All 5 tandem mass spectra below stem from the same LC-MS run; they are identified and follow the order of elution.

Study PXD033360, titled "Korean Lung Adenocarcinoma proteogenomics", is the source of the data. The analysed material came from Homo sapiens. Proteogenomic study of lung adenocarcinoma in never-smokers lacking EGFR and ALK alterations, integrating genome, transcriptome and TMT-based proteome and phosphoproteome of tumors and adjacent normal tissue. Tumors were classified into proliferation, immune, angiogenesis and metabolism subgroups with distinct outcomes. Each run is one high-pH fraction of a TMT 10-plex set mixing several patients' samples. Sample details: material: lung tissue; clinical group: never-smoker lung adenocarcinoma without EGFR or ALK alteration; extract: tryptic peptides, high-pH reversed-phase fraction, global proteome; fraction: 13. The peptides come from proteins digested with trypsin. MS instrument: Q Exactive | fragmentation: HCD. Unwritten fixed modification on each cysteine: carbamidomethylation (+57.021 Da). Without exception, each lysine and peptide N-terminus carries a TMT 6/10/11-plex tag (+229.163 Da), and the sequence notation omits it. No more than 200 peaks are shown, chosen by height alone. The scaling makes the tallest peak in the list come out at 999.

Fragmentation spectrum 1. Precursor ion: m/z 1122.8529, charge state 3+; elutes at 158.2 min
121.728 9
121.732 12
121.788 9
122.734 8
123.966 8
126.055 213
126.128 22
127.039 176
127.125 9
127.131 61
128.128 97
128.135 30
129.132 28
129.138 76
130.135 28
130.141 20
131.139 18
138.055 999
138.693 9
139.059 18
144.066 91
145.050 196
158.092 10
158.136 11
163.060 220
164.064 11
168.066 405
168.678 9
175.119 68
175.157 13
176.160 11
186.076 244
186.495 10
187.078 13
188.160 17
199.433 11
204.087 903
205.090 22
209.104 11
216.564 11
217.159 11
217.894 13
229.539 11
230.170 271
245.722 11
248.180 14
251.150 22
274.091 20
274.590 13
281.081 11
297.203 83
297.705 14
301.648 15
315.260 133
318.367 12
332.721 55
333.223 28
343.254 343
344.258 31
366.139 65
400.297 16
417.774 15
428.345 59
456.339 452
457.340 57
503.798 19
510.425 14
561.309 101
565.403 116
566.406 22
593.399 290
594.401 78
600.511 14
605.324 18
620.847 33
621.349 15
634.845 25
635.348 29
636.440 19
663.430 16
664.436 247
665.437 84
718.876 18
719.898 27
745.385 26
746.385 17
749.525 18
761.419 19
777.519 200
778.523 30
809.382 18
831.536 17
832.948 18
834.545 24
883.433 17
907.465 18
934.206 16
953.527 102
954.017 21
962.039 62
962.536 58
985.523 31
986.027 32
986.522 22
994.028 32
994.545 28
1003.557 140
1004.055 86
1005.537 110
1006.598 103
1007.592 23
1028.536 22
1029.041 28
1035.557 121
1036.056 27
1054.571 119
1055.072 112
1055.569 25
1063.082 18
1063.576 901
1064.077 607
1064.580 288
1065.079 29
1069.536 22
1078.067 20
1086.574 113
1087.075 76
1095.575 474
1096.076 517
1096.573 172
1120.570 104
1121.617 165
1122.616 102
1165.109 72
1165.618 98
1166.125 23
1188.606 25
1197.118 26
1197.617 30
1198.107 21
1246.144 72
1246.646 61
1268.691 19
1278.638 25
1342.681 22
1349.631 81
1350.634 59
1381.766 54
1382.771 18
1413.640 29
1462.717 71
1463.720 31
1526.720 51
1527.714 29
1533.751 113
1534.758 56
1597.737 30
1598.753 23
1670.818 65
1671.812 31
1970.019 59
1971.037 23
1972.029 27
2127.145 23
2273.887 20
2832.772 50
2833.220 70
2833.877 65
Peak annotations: 175.119 (y1 +R), 343.254 (b1 +L), 456.339 (b2 +L), 593.399 (b3 +H), 297.203 (b3(2+)), 664.436 (b4 +A), 332.721 (b4(2+)), 777.519 (b5 +L), 834.545 (b6 +G), 417.774 (b6(2+)), 1006.598 (b8 +GD), 503.798 (b8(2+)), 561.309 (b9(2+) +D), 1268.691 (b10 +F), 634.845 (b10(2+)), 1381.766 (b11 +L), 719.898 (b12(2+) +G), 315.260 (a1), 428.345 (a2), 565.403 (a3), 636.440 (a4), 749.525 (a5), 138.055 (oxonium HexNAc fragment), 144.066 (oxonium HexNAc fragment), 168.066 (oxonium HexNAc-2H2O), 186.076 (oxonium HexNAc-H2O), 204.087 (oxonium HexNAc), 366.139 (oxonium HexHexNAc), 994.028 (Y0(2+)), 1095.575 (Y1(2+)), 1197.118 (Y2(2+)), 209.104 (internal HA), 251.150 (internal LH), 230.170 (cleaved tag), 126.128 (tag reporter), 127.125 (tag reporter), 127.131 (tag reporter), 128.128 (tag reporter), 128.135 (tag reporter), 129.132 (tag reporter), 129.138 (tag reporter), 130.135 (tag reporter), 130.141 (tag reporter), 131.139 (tag reporter), 139.059 (oxonium HexNAc fragment iso1), 187.078 (oxonium HexNAc-H2O iso1), 205.090 (oxonium HexNAc iso1), 297.705 (b3(2+) iso1), 333.223 (b4(2+) iso1), 344.258 (b1 iso1), 457.340 (b2 iso1), 566.406 (a3 iso1), 594.401 (b3 iso1), 635.348 (b10(2+) iso1), 665.437 (b4 iso1), 778.523 (b5 iso1), 1096.076 (Y1(2+) iso1), 1096.573 (Y1(2+) iso2), 1197.617 (Y2(2+) iso1), 1382.771 (b11 iso1)
Potential peptides:
1. LLHALGGDDFLGM[Oxidation]LN[Glycan:HexNAc2Hex6]R picked at isotope +1 90%
Backbone bonds with an ion: 12 of 15; Source protein: Prenylcysteine oxidase 1 (PCYOX1, Q9UHG3)

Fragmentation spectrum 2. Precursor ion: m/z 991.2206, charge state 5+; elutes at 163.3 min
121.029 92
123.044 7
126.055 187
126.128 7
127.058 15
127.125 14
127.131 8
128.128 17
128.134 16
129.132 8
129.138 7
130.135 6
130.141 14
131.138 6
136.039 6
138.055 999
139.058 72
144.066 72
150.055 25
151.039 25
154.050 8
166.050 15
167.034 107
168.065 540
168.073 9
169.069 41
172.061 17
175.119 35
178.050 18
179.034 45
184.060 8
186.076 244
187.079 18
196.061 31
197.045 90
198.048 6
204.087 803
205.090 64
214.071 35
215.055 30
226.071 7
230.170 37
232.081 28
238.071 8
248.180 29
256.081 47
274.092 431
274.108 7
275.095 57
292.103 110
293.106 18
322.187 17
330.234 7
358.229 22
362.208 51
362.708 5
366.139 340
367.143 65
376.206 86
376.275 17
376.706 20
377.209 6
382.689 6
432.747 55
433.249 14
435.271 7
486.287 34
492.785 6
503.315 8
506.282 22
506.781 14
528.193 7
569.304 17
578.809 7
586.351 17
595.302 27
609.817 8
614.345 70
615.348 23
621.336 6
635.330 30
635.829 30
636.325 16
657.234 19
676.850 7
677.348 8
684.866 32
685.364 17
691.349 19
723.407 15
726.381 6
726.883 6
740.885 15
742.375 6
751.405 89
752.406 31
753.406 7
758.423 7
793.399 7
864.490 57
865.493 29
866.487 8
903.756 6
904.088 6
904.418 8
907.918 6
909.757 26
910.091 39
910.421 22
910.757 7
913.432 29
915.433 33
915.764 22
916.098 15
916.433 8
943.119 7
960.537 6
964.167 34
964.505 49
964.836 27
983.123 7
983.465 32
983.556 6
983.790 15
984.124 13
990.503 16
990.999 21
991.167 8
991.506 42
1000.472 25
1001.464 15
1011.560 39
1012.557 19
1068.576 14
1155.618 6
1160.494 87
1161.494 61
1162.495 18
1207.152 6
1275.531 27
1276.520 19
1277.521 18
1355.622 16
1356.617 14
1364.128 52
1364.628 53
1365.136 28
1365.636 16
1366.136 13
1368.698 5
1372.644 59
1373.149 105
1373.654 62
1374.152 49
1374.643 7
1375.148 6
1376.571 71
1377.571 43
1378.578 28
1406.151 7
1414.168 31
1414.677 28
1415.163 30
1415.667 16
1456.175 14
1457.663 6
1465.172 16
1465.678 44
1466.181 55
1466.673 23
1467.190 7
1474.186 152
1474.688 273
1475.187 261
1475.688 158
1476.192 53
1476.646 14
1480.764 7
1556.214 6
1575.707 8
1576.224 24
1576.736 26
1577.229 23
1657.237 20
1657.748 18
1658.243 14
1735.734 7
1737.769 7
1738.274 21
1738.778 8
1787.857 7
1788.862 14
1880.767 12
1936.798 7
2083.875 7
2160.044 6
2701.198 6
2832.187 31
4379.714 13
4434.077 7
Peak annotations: 175.119 (y1 +R), 322.187 (y2 +F), 595.302 (y4 +CL), 913.432 (y7 +GNF), 1000.472 (y8 +S), 1160.494 (y9 +C), 1275.531 (y10 +D), 1376.571 (y11 +T), 358.229 (b1 +Q), 486.287 (b2 +Q), 614.345 (b3 +Q), 751.405 (b4 +H), 376.206 (b4(2+)), 864.490 (b5 +L), 432.747 (b5(2+)), 1011.560 (b6 +F), 506.282 (b6(2+)), 1068.576 (b7 +G), 635.330 (b9(2+) +SN), 684.866 (b10(2+) +V), 569.304 (b8-H2O(2+)), 586.351 (a3), 723.407 (a4), 983.556 (a6), 138.055 (oxonium HexNAc fragment), 144.066 (oxonium HexNAc fragment), 168.065 (oxonium HexNAc-2H2O), 186.076 (oxonium HexNAc-H2O), 204.087 (oxonium HexNAc), 274.092 (oxonium NeuAc-H2O), 292.103 (oxonium NeuAc), 366.139 (oxonium HexHexNAc), 657.234 (oxonium HexHexNAcNeuAc), 915.433 (Y0(3+)), 1372.644 (Y0(2+)), 1474.186 (Y1(2+)), 230.170 (cleaved tag), 126.128 (tag reporter), 127.125 (tag reporter), 127.131 (tag reporter), 128.128 (tag reporter), 128.134 (tag reporter), 129.132 (tag reporter), 129.138 (tag reporter), 130.135 (tag reporter), 130.141 (tag reporter), 131.138 (tag reporter), 139.058 (oxonium HexNAc fragment iso1), 169.069 (oxonium HexNAc-2H2O iso1), 187.079 (oxonium HexNAc-H2O iso1), 205.090 (oxonium HexNAc iso1), 275.095 (oxonium NeuAc-H2O iso1), 293.106 (oxonium NeuAc iso1), 367.143 (oxonium HexHexNAc iso1), 376.706 (b4(2+) iso1), 377.209 (b4(2+) iso2), 433.249 (b5(2+) iso1), 506.781 (b6(2+) iso1), 615.348 (b3 iso1), 635.829 (b9(2+) iso1), 636.325 (b9(2+) iso2), 685.364 (b10(2+) iso1), 752.406 (b4 iso1), 753.406 (b4 iso2), 865.493 (b5 iso1), 915.764 (Y0(3+) iso1), 916.098 (Y0(3+) iso2), 916.433 (Y0(3+) iso3), 1012.557 (b6 iso1), 1161.494 (y9 iso1), 1162.495 (y9 iso2), 1373.149 (Y0(2+) iso1), 1373.654 (Y0(2+) iso2), 1374.152 (Y0(2+) iso3), 1377.571 (y11 iso1), 1378.578 (y11 iso2), 1474.688 (Y1(2+) iso1), 1475.187 (Y1(2+) iso2), 1475.688 (Y1(2+) iso3)
Potential peptides:
1. QQQHLFGSNVTDCSGNFCLFR, glycosylated (about 2206 Da of glycan, composition uncertain), taking the precursor as the M+2 isotope peak 90%

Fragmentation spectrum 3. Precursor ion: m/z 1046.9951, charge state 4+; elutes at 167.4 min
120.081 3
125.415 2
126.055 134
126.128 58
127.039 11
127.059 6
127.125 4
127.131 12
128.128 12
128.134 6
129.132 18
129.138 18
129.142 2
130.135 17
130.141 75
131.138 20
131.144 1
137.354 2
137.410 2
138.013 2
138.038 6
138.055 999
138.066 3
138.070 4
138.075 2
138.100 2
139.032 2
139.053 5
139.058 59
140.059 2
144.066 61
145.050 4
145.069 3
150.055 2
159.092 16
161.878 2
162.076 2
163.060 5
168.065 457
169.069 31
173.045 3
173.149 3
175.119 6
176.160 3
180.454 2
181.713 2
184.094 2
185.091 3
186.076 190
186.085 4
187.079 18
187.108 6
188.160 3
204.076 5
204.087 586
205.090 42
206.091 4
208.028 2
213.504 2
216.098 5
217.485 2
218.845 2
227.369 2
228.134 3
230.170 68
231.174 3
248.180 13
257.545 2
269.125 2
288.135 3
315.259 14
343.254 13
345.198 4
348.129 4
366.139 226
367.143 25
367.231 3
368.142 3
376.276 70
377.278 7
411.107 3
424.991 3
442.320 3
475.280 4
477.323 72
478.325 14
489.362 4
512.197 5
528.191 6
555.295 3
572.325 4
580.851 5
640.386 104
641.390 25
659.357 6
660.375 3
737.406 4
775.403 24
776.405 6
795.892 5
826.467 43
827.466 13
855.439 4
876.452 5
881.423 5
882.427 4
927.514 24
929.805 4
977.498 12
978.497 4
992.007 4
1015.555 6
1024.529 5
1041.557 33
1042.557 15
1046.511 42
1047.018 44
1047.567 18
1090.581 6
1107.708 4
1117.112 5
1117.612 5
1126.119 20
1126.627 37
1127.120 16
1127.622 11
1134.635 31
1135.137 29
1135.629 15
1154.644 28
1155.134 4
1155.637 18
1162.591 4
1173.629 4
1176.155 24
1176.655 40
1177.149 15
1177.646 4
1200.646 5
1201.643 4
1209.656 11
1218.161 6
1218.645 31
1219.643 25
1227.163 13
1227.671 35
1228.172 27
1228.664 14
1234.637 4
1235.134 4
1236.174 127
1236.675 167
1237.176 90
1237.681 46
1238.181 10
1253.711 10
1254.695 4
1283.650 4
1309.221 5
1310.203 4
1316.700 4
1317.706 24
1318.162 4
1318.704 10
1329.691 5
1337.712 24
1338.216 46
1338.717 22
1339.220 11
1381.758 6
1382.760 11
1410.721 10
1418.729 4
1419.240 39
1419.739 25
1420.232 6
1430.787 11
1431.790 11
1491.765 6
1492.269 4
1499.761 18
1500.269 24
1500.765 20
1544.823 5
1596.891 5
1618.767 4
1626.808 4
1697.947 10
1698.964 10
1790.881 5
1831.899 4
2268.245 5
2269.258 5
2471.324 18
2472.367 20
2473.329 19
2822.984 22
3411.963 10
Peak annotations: 376.276 (y1 +K), 477.323 (y2 +T), 640.386 (y3 +Y), 826.467 (y4 +W), 927.514 (y5 +T), 1041.557 (y6 +N), 1154.644 (y7 +L), 1253.711 (y8 +V), 424.991 (y12(4+)), 343.254 (b1 +L), 315.259 (a1), 138.055 (oxonium HexNAc fragment), 144.066 (oxonium HexNAc fragment), 168.065 (oxonium HexNAc-2H2O), 186.076 (oxonium HexNAc-H2O), 204.087 (oxonium HexNAc), 366.139 (oxonium HexHexNAc), 1134.635 (Y0(2+)), 1236.174 (Y1(2+)), 1337.712 (Y2(2+)), 1499.761 (Y4(2+)), 2471.324 (Y1), 216.098 (internal NT), 228.134 (internal QV), 288.135 (internal TW), 159.092 (immonium W), 230.170 (cleaved tag), 126.128 (tag reporter), 127.125 (tag reporter), 127.131 (tag reporter), 128.128 (tag reporter), 128.134 (tag reporter), 129.132 (tag reporter), 129.138 (tag reporter), 129.142 (tag reporter), 130.135 (tag reporter), 130.141 (tag reporter), 131.138 (tag reporter), 131.144 (tag reporter), 145.069 (oxonium HexNAc fragment iso1), 169.069 (oxonium HexNAc-2H2O iso1), 187.079 (oxonium HexNAc-H2O iso1), 205.090 (oxonium HexNAc iso1), 231.174 (cleaved tag iso1), 367.143 (oxonium HexHexNAc iso1), 377.278 (y1 iso1), 478.325 (y2 iso1), 641.390 (y3 iso1), 827.466 (y4 iso1), 1042.557 (y6 iso1), 1135.137 (Y0(2+) iso1), 1155.637 (y7 iso1), 1236.675 (Y1(2+) iso1), 1237.176 (Y1(2+) iso2), 1237.681 (Y1(2+) iso3), 1338.216 (Y2(2+) iso1), 1338.717 (Y2(2+) iso2), 1339.220 (Y2(2+) iso3), 1500.269 (Y4(2+) iso1), 1500.765 (Y4(2+) iso2)
Potential peptides:
1. LNDTTLQVLNTWYTK with an N-glycan of about 1915 Da, composition not settled, taking the precursor as the M+2 isotope peak 90%

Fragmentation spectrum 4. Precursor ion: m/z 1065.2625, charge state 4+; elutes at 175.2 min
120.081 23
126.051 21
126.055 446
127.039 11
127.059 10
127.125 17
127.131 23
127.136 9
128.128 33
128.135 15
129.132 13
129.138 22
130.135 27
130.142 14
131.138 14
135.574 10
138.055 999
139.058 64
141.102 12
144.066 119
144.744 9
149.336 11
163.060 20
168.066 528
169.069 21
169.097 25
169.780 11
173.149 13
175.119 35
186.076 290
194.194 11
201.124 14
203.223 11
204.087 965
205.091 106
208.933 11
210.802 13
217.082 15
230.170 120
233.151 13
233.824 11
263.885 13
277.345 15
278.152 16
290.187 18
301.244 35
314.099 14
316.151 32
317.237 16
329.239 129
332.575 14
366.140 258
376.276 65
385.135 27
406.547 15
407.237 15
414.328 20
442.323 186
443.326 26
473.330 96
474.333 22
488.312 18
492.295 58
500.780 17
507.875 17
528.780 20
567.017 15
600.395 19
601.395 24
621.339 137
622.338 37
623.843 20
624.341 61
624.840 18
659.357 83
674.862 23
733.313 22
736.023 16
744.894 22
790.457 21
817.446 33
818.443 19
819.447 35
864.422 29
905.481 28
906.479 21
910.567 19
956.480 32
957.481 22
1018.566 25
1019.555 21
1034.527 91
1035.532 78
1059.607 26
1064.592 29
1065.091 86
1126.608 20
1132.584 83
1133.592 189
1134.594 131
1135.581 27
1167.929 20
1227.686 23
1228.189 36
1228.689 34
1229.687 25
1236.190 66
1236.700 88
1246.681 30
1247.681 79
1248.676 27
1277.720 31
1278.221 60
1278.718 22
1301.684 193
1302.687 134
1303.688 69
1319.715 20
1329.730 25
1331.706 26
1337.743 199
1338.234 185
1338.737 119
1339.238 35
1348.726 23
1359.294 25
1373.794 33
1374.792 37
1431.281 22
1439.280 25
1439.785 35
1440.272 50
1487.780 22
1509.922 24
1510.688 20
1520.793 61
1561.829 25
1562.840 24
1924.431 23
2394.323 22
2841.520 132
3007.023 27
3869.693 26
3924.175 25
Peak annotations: 175.119 (y1 +R), 492.295 (y4 +GIF), 621.339 (y5 +E), 864.422 (y7 +QD), 1034.527 (y9 +GI), 1133.592 (y10 +V), 1301.684 (y12 +PA), 1561.829 (y14 +FL), 329.239 (b1 +V), 442.323 (b2 +L), 910.567 (b7), 301.244 (a1), 414.328 (a2), 138.055 (oxonium HexNAc fragment), 144.066 (oxonium HexNAc fragment), 168.066 (oxonium HexNAc-2H2O), 186.076 (oxonium HexNAc-H2O), 204.087 (oxonium HexNAc), 366.140 (oxonium HexHexNAc), 1236.190 (Y0(2+)), 1337.743 (Y1(2+)), 1439.280 (Y2(2+)), 141.102 (internal PA-CO), 169.097 (internal PA), 201.124 (internal SL), 120.081 (immonium F), 230.170 (cleaved tag), 127.125 (tag reporter), 127.131 (tag reporter), 127.136 (tag reporter), 128.128 (tag reporter), 128.135 (tag reporter), 129.132 (tag reporter), 129.138 (tag reporter), 130.135 (tag reporter), 130.142 (tag reporter), 131.138 (tag reporter), 139.058 (oxonium HexNAc fragment iso1), 169.069 (oxonium HexNAc-2H2O iso1), 205.091 (oxonium HexNAc iso1), 443.326 (b2 iso1), 622.338 (y5 iso1), 1035.532 (y9 iso1), 1134.594 (y10 iso1), 1236.700 (Y0(2+) iso1), 1302.687 (y12 iso1), 1303.688 (y12 iso2), 1338.234 (Y1(2+) iso1), 1338.737 (Y1(2+) iso2), 1339.238 (Y1(2+) iso3), 1439.785 (Y2(2+) iso1), 1562.840 (y14 iso1)
Potential peptides:
1. VLPN[Glycan:HexNAc4Hex6]GSLFLPAVGIQDEGIFR picked at isotope +2 90%
Backbone bonds with an ion: 10 of 20; Source protein: Advanced glycosylation end product-specific receptor (AGER, Q15109)

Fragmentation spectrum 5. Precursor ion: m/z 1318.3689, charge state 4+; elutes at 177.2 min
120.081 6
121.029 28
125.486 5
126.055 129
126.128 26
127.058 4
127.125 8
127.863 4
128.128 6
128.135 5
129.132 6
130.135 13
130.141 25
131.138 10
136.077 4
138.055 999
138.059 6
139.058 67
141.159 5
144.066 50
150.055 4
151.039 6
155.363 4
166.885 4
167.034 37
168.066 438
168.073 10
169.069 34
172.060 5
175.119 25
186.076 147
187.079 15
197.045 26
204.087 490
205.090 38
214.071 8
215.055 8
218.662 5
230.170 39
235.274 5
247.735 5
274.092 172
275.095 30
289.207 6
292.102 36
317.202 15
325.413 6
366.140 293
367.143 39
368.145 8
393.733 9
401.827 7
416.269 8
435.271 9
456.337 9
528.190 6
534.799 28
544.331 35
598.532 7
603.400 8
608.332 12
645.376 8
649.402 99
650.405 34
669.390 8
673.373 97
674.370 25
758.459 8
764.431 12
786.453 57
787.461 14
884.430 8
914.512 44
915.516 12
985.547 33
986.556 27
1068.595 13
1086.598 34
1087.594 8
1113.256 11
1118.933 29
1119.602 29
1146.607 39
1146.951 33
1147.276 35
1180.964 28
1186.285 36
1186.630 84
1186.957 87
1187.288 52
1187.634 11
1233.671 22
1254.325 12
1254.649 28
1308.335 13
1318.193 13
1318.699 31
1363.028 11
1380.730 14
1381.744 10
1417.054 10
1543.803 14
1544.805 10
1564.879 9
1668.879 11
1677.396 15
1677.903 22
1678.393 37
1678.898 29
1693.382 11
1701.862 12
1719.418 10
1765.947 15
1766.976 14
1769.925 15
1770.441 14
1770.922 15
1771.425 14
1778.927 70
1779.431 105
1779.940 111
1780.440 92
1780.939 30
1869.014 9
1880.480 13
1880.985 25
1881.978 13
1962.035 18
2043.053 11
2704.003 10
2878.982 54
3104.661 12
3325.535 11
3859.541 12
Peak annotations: 175.119 (y1 +R), 649.402 (y5), 764.431 (y6 +D), 317.202 (b1 +S), 544.331 (b3 +VQ), 673.373 (b4 +E), 786.453 (b5 +I), 914.512 (b6 +Q), 985.547 (b7 +A), 1086.598 (b8 +T), 1233.671 (b9 +F), 1380.730 (b10 +F), 1543.803 (b11 +Y), 1068.595 (b8-H2O), 645.376 (a4), 758.459 (a5), 138.055 (oxonium HexNAc fragment), 144.066 (oxonium HexNAc fragment), 168.066 (oxonium HexNAc-2H2O), 186.076 (oxonium HexNAc-H2O), 204.087 (oxonium HexNAc), 366.140 (oxonium HexHexNAc), 1186.285 (Y1(3+)), 1677.396 (Y0(2+)), 1778.927 (Y1(2+)), 1880.480 (Y2(2+)), 230.170 (cleaved tag), 126.128 (tag reporter), 127.125 (tag reporter), 128.128 (tag reporter), 128.135 (tag reporter), 129.132 (tag reporter), 130.135 (tag reporter), 130.141 (tag reporter), 131.138 (tag reporter), 139.058 (oxonium HexNAc fragment iso1), 169.069 (oxonium HexNAc-2H2O iso1), 187.079 (oxonium HexNAc-H2O iso1), 205.090 (oxonium HexNAc iso1), 367.143 (oxonium HexHexNAc iso1), 368.145 (oxonium HexHexNAc iso2), 650.405 (y5 iso1), 674.370 (b4 iso1), 787.461 (b5 iso1), 915.516 (b6 iso1), 986.556 (b7 iso1), 1087.594 (b8 iso1), 1381.744 (b10 iso1), 1544.805 (b11 iso1), 1677.903 (Y0(2+) iso1), 1678.393 (Y0(2+) iso2), 1678.898 (Y0(2+) iso3), 1779.431 (Y1(2+) iso1), 1779.940 (Y1(2+) iso2), 1780.440 (Y1(2+) iso3), 1880.985 (Y2(2+) iso1)
Potential peptides:
1. SVQEIQATFFYFTPNKTEDTIFLR with an N-glycan of about 1915 Da, composition not settled, taking the precursor as the M+2 isotope peak 90%